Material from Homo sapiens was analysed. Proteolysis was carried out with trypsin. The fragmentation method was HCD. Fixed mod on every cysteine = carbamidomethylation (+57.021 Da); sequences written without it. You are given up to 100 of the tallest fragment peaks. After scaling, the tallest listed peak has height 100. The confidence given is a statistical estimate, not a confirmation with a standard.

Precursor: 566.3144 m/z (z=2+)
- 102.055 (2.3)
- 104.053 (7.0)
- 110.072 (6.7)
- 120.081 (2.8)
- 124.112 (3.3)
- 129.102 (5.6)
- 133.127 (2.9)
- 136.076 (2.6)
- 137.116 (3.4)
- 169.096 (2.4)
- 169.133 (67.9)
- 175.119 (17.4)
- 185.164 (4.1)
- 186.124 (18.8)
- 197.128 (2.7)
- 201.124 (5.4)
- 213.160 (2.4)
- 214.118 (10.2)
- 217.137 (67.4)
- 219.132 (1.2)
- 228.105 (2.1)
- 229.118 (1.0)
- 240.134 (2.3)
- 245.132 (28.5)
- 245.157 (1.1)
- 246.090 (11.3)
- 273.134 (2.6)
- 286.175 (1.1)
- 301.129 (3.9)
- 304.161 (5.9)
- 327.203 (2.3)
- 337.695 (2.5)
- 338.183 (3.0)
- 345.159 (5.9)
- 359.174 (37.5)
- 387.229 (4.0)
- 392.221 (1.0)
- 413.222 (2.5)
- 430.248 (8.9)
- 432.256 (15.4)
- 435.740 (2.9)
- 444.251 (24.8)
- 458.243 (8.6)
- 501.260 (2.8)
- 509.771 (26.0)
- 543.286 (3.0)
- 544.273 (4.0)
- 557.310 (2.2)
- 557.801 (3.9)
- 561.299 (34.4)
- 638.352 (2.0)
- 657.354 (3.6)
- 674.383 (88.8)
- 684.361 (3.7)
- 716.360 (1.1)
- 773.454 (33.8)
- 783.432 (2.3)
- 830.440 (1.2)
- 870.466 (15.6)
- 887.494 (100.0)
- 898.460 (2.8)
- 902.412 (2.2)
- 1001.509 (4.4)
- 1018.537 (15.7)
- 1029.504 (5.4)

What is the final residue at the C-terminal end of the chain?
Arginine [R].

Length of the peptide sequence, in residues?
9 residues.

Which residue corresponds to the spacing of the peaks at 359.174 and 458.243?
The residue matching the gap of 99.069 is valine (V), residue mass 99.068.

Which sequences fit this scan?
LMNVIEKER
Match confidence: 99%

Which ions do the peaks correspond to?
102.055,immonium E
104.053,immonium M
175.119,y1
185.164,internal VI-CO
186.124,internal NV-CO
213.160,internal VI
214.118,internal NV
217.137,a2
245.132,b2
246.090,internal MN
304.161,y2
327.203,internal NVI
337.695,y5++
345.159,internal MNV
359.174,b3
387.229,y6++
430.248,a4
432.256,y3
435.740,y7-NH3++
444.251,y7++
458.243,b4
501.260,y8-NH3++
509.771,y8++
543.286,y4-H2O
544.273,y4-NH3
557.310,p-H2O++
557.801,p-NH3++
561.299,y4
657.354,y5-NH3
674.383,y5
773.454,y6
870.466,y7-NH3
887.494,y7
1001.509,y8-NH3
1018.537,y8